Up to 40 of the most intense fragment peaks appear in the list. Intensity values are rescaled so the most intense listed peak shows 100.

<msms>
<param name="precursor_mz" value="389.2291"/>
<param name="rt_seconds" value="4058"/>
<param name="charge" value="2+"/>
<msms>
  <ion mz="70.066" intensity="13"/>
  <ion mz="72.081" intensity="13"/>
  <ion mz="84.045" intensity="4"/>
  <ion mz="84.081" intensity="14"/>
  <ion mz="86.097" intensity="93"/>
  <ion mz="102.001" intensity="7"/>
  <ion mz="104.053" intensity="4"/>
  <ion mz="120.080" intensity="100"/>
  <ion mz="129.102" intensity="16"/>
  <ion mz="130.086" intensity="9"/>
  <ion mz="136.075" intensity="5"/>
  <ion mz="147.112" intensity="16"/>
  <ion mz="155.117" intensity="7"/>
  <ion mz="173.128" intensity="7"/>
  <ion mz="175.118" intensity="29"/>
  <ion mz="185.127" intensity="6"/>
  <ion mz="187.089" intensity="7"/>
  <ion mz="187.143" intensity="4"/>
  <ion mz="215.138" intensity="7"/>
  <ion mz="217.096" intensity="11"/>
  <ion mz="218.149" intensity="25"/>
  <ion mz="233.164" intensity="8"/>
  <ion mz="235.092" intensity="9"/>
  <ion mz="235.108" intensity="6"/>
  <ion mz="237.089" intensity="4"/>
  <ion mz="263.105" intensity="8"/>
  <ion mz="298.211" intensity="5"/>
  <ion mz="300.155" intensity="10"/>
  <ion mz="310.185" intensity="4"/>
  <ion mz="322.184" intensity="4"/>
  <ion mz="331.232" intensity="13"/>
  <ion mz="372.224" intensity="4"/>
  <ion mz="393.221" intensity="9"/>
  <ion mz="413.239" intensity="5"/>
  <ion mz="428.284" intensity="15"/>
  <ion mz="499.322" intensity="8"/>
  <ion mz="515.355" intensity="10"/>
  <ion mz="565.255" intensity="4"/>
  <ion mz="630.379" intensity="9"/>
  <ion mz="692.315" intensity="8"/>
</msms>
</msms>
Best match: FDAIIAK (99%)
Mods: none | Calculated mass: 776.4432 Da | Matched intensity: 62% | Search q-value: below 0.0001 | Source protein: Actin cytoskeleton-regulatory complex protein PAN1 (PAN1, P32521) | Location: 822-828 | Residues the ladder does not order: A3-I4
Peaks accounted for: 147.11 -> y1, 218.15 -> y2, 331.23 -> y3, 515.36 -> y5, 630.38 -> y6, 129.10 -> y1-H2O, 130.09 -> y1-NH3, 235.11 -> a2, 185.13 -> int. AI, 298.21 -> int. AII, 300.16 -> int. DAI, 413.24 -> int. DAII, 84.08 -> K-NH3 immonium, 86.10 -> L/I immonium, 120.08 -> F immonium

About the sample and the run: The sample was obtained from Saccharomyces cerevisiae. Conditions of this sample: material: whole cell lysate, affinity pulldown eluate; medium: YPD; time: mid-exponential phase. The proteins were cleaved with trypsin. The mass spectrometer used for acquisition was Q Exactive.